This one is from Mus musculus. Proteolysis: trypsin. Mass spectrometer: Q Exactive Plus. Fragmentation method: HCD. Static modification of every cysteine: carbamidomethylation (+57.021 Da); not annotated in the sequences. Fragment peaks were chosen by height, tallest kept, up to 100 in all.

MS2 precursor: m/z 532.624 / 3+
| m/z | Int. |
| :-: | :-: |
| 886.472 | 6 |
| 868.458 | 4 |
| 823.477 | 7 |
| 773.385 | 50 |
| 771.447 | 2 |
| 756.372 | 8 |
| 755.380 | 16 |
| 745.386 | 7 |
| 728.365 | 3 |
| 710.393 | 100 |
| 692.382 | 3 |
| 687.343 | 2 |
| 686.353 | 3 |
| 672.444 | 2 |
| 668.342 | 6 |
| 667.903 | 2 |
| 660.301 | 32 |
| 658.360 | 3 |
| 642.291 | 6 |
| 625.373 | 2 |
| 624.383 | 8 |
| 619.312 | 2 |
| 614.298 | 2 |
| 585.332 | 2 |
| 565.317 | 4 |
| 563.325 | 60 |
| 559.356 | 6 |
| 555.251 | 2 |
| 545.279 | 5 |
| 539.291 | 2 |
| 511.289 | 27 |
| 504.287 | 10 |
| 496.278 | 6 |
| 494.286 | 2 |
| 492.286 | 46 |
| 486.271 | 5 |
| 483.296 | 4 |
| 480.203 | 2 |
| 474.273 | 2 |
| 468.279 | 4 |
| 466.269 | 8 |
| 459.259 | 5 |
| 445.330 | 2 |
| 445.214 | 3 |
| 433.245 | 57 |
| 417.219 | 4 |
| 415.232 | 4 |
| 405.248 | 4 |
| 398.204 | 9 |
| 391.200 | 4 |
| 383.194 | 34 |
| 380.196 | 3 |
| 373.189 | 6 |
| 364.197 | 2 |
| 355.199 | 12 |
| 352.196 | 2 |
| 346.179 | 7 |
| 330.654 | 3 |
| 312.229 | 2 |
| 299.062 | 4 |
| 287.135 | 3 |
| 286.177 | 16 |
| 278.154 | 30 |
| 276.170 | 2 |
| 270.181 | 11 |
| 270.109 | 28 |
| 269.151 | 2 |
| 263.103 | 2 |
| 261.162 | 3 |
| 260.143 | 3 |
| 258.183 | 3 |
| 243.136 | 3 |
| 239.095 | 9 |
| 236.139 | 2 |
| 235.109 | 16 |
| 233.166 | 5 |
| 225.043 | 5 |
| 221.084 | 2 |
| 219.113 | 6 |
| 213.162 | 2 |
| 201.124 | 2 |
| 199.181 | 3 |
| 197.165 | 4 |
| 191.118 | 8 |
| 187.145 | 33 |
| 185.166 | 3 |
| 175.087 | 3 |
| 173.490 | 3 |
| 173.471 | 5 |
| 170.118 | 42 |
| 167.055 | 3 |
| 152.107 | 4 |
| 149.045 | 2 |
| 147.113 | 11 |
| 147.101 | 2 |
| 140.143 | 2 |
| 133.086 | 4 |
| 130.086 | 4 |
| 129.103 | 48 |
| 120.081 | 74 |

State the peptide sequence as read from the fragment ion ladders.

Precursor m/z 532.624 at 3+ works out to 1594.850 Da neutral mass.

y series, C-terminal end first, starting from the mass of water plus a proton (19.018):
y1 147.113: +128.095 = K
y2 278.154: +131.041 = M
y 492.286: +214.132 = a gap that may be L/I + T (this step gives no order)
y 563.325: +71.039 = A
y 710.393: +147.068 = F
y 823.477: +113.084 = L/I
From the final y ion to the whole peptide (MH+): 772.38 = an open gap

In the b series, reading runs from the N-terminus and begins at a proton (1.007):
b2 263.103: +262.096 = a gap that may be D + F, or M + M (this step gives no order)
b3 391.200: +128.097 = K
b5 545.279: +154.079 = a gap that may be G + P (this step gives no order)
b6 660.301: +115.022 = D
b7 773.385: +113.084 = L/I
b8 886.472: +113.087 = L/I

So far the sequence reads <gap 262.096>K<gap 154.079>DLLFA<gap 214.132>MK, with masses in place of the unread parts. Mass does not tell L from I, so L stands for either.

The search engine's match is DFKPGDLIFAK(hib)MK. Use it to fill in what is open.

- DF: calculated 262.095, observed 262.096
- PG: calculated 154.074, observed 154.079
- K(hib): calculated 214.132, observed 214.132
The peptide's calculated mass is 1594.843 Da.

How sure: 0.90
Ions assigned:
* 120.081 = imm(F)
* 129.103 = y1-H2O
* 130.086 = y1-NH3
* 147.113 = y1
* 191.118 = int. FA-CO
* 219.113 = int. FA
* 233.166 = int. IF-CO
* 235.109 = a2
* 258.183 = int. AK(hib)-CO
* 260.143 = y2-H2O
* 261.162 = int. IF
* 263.103 = b2
* 270.109 = int. PGD
* 276.170 = int. FK
* 278.154 = y2
* 286.177 = int. AK(hib)
* 330.654 = b6++
* 346.179 = int. K(hib)M
* 373.189 = b3-H2O
* 383.194 = int. PGDL
* 391.200 = b3
* 398.204 = int. KPGD
* 417.219 = int. AK(hib)M
* 433.245 = int. FAK(hib)
* 474.273 = y3-H2O
* 492.286 = y3
* 496.278 = int. PGDLI
* 545.279 = b5
* 563.325 = y4
* 642.291 = b6-H2O
* 660.301 = b6
* 710.393 = y5
* 745.386 = a7
* 755.380 = b7-H2O
* 773.385 = b7
* 823.477 = y6
* 868.458 = b8-H2O
* 886.472 = b8